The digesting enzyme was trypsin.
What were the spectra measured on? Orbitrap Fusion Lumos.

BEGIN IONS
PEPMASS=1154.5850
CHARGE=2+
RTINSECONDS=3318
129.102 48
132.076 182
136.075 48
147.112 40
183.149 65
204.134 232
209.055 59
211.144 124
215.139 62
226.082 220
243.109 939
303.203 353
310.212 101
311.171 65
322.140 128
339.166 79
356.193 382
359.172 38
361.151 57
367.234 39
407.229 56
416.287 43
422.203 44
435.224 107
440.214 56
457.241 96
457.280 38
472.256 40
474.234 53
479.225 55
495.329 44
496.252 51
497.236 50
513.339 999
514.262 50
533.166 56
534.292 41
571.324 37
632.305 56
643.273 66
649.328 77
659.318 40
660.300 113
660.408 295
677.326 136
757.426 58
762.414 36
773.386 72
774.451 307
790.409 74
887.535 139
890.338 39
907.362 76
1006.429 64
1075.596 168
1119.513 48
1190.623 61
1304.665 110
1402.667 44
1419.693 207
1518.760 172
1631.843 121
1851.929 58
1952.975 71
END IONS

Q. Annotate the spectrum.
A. 147.11 [y1 +K], 204.13 [y2 +G], 303.20 [y3 +V], 416.29 [y4 +I], 513.34 [y5 +P], 660.41 [y6 +F], 774.45 [y7 +N], 887.54 [y8 +I], 1075.60 [y10 +GM], 1190.62 [y11 +D], 1304.67 [y12 +N], 1419.69 [y13 +D], 1518.76 [y14 +V], 1631.84 [y15 +L], 1851.93 [y17 +GY], 1952.98 [y18 +T], 243.11 [b2 +NQ], 356.19 [b3 +I], 457.24 [b4 +T], 514.26 [b5 +G], 677.33 [b6 +Y], 790.41 [b7 +L], 129.10 [y1-H2O], 757.43 [y7-NH3], 1402.67 [y13-NH3], 226.08 [b2-NH3], 339.17 [b3-NH3], 440.21 [b4-NH3], 496.25 [b5-H2O], 497.24 [b5-NH3], 659.32 [b6-H2O], 660.30 [b6-NH3], 773.39 [b7-NH3], 649.33 [a6], 762.41 [a7], 183.15 [internal-PI-CO], 211.14 [internal-PI], 215.14 [internal-IT], 310.21 [internal-PIV], 322.14 [internal-TGY], 359.17 [internal-MIN], 367.23 [internal-PIVG], 435.22 [internal-ITGY], 457.28 [internal-FPIV], 472.26 [internal-INFP], 136.08 [imm. Y]

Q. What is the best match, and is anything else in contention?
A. NQITGYLVDNDGMINFPIVGK (99%)

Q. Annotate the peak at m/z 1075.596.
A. The peak at m/z 1075.596 is the ion y10, which here means the last 10 residues (GMINFPIVGK), charge 1+.